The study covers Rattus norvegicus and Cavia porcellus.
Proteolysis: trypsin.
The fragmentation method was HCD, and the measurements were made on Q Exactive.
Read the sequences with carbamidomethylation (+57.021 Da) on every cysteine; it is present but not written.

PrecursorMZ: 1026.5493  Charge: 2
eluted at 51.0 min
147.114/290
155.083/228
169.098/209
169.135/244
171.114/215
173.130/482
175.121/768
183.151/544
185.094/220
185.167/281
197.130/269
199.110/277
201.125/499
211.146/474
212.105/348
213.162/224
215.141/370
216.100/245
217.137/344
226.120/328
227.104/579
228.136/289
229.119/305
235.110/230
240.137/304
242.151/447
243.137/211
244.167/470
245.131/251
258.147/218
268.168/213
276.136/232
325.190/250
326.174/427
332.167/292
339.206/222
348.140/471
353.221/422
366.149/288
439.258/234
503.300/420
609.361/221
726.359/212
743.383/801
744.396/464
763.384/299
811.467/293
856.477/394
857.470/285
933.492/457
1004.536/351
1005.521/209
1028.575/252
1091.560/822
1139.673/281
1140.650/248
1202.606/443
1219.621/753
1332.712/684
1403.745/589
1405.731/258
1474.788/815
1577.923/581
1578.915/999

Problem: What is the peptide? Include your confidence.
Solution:
1) FSMLVAAIQSAGLMETLNR [0.99]

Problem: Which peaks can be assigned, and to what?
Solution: 175.121 -> y1+; 216.100 -> internal-SAG; 235.110 -> b2+; 242.151 -> internal-VAA; 332.167 -> internal-SML; 348.140 -> b3-H2O+; 366.149 -> b3+; 503.300 -> y4+; 763.384 -> y6+; 933.492 -> y8+; 1004.536 -> y9+; 1091.560 -> y10+; 1219.621 -> y11+; 1332.712 -> y12+; 1403.745 -> y13+; 1474.788 -> y14+